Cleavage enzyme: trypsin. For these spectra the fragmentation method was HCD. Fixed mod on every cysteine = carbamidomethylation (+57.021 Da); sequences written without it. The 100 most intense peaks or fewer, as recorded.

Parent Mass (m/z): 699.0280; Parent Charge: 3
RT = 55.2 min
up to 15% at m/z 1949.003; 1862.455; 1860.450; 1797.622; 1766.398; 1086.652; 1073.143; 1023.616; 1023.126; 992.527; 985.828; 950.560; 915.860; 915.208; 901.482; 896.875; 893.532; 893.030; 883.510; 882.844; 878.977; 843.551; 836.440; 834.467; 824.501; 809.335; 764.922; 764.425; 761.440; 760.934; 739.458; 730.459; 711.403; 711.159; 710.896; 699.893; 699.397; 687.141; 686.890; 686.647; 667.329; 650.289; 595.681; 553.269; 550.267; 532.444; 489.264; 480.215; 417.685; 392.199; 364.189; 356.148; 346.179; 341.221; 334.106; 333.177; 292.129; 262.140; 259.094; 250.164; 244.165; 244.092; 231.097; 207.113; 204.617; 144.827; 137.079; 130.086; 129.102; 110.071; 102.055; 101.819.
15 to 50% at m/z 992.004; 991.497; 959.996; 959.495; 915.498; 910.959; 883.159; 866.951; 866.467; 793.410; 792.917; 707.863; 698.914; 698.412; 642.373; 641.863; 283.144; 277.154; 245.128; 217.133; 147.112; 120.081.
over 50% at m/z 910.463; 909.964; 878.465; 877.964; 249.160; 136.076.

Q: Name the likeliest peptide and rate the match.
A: IYSFGLGGRFLFASVM[Oxidation]ADK (0.99)

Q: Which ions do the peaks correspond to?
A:
| m/z | ion |
|---|---|
| 120.081 | imm(F) |
| 129.102 | y1-H2O |
| 130.086 | y1-NH3 |
| 136.076 | imm(Y) |
| 137.079 | imm(Y) 13C |
| 147.112 | y1 |
| 249.160 | a2 |
| 250.164 | a2 13C |
| 262.140 | y2 |
| 277.154 | b2 |
| 292.129 | int(SFG) |
| 333.177 | y3 |
| 334.106 | int(M[Oxidation]AD) |
| 346.179 | b3-H2O |
| 364.189 | b3 |
| 480.215 | y4 |
| 550.267 | b5-H2O |
| 707.863 | y13 2+ |
| 792.917 | y15 2+ |
| 877.964 | y17-CH4SO 2+ |
| 878.465 | y17-CH4SO 2+ 13C |
| 909.964 | y17 2+ |
| 910.463 | y17 2+ 13C |
| 910.959 | y17 2+ 13C2 |
| 959.495 | y18-CH4SO 2+ |
| 959.996 | y18-CH4SO 2+ 13C |
| 991.497 | y18 2+ |
| 992.004 | y18 2+ 13C |

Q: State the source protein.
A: Sortilin (SORT1, Q99523), residues 303 to 321.

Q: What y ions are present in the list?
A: y1, y2, y3, y4, y13, y15, y17 and y18.

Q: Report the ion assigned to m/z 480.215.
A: The annotation at m/z 480.215 is y4, which stands for the last 4 residues (MADK), charge 1+.